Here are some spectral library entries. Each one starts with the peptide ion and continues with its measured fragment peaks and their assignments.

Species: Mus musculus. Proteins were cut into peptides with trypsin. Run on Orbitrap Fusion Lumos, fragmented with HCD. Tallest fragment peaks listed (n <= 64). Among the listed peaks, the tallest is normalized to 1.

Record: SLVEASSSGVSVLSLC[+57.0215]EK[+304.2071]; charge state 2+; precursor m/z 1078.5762
m/z: 104.766, rel: 0.06
m/z: 104.886, rel: 0.06
m/z: 110.071, rel: 0.08
m/z: 113.629, rel: 0.07
m/z: 115.114, rel: 0.07
m/z: 116.984, rel: 0.07
m/z: 149.082, rel: 0.08
m/z: 149.110, rel: 0.11
m/z: 149.119, rel: 0.11
m/z: 149.127, rel: 0.27
m/z: 149.136, rel: 0.43
m/z: 149.146, rel: 0.90
m/z: 149.156, rel: 0.53
m/z: 149.166, rel: 0.41
m/z: 149.175, rel: 0.18
m/z: 149.183, rel: 0.15
m/z: 149.193, rel: 0.13
m/z: 149.201, rel: 0.12
m/z: 149.210, rel: 0.08
m/z: 149.218, rel: 0.07
m/z: 173.128, rel: 0.33, ion: a2
m/z: 178.261, rel: 0.95
m/z: 188.024, rel: 0.09
m/z: 199.144, rel: 0.12
m/z: 201.124, rel: 0.62, ion: b2
m/z: 229.119, rel: 0.33, ion: internal VE
m/z: 230.170, rel: 0.23
m/z: 240.056, rel: 0.10
m/z: 270.108, rel: 0.13
m/z: 292.606, rel: 0.14
m/z: 300.155, rel: 0.18, ion: internal VEA
m/z: 300.191, rel: 0.28, ion: b3
m/z: 305.214, rel: 0.21, ion: cleaved tag
m/z: 309.189, rel: 0.11
m/z: 365.182, rel: 0.13
m/z: 387.188, rel: 0.14, ion: internal VEAS
m/z: 388.288, rel: 0.15
m/z: 429.235, rel: 0.19, ion: b4
m/z: 451.321, rel: 0.54, ion: y1
m/z: 476.055, rel: 0.12
m/z: 482.263, rel: 0.13, ion: b5-H2O
m/z: 500.272, rel: 0.16, ion: b5
m/z: 580.363, rel: 0.26, ion: y2
m/z: 703.182, rel: 0.11
m/z: 740.395, rel: 1.00, ion: y3
m/z: 853.480, rel: 0.43, ion: y4
m/z: 940.509, rel: 0.97, ion: y5
m/z: 1053.594, rel: 0.91, ion: y6
m/z: 1152.663, rel: 0.35, ion: y7
m/z: 1239.695, rel: 0.55, ion: y8
m/z: 1395.780, rel: 0.19, ion: y10
m/z: 1479.500, rel: 0.12
Match probability: 99%

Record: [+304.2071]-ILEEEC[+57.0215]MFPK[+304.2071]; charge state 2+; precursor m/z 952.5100
m/z: 120.081, rel: 0.04, ion: imm(F)
m/z: 172.108, rel: 0.03
m/z: 173.149, rel: 0.03
m/z: 178.257, rel: 0.29
m/z: 178.267, rel: 0.08
m/z: 210.025, rel: 0.07
m/z: 226.118, rel: 0.07
m/z: 230.170, rel: 0.19
m/z: 232.177, rel: 0.08
m/z: 305.215, rel: 0.29, ion: cleaved tag
m/z: 319.209, rel: 0.04
m/z: 366.296, rel: 0.03
m/z: 375.281, rel: 0.03
m/z: 388.287, rel: 0.07
m/z: 389.238, rel: 0.03
m/z: 390.303, rel: 0.21, ion: a1
m/z: 393.256, rel: 0.03
m/z: 396.993, rel: 0.03
m/z: 418.299, rel: 0.53, ion: b1
m/z: 423.200, rel: 0.03
m/z: 451.320, rel: 0.29, ion: y1
m/z: 512.930, rel: 0.03
m/z: 531.383, rel: 0.19, ion: b2
m/z: 547.369, rel: 0.06
m/z: 548.373, rel: 1.00, ion: y2
m/z: 564.821, rel: 0.03
m/z: 580.364, rel: 0.09
m/z: 602.384, rel: 0.05
m/z: 620.394, rel: 0.09
m/z: 651.399, rel: 0.12
m/z: 660.426, rel: 0.23, ion: b3
m/z: 694.437, rel: 0.03
m/z: 695.444, rel: 0.19, ion: y3
m/z: 733.480, rel: 0.07
m/z: 761.473, rel: 0.06, ion: a4
m/z: 764.483, rel: 0.09
m/z: 769.533, rel: 0.03
m/z: 789.466, rel: 0.21, ion: b4
m/z: 802.493, rel: 0.04
m/z: 826.485, rel: 0.05, ion: y4
m/z: 890.520, rel: 0.04, ion: a5
m/z: 918.514, rel: 0.25, ion: b5
m/z: 930.556, rel: 0.04
m/z: 948.564, rel: 0.04
m/z: 950.587, rel: 0.07
m/z: 986.508, rel: 0.04, ion: y5
m/z: 987.536, rel: 0.05
m/z: 1006.487, rel: 0.03
m/z: 1021.625, rel: 0.07
m/z: 1050.546, rel: 0.10, ion: a6
m/z: 1078.542, rel: 0.36, ion: b6
m/z: 1115.557, rel: 0.05, ion: y6
m/z: 1118.571, rel: 0.07
m/z: 1134.689, rel: 0.04
m/z: 1135.699, rel: 0.05
m/z: 1181.595, rel: 0.04, ion: a7
m/z: 1209.582, rel: 0.26, ion: b7
m/z: 1244.595, rel: 0.04, ion: y7
m/z: 1328.661, rel: 0.13, ion: a8
m/z: 1356.644, rel: 0.17, ion: b8
m/z: 1486.720, rel: 0.06, ion: y9
m/z: 1743.878, rel: 0.07
m/z: 1745.888, rel: 0.03
m/z: 1749.903, rel: 0.05
Match probability: 99%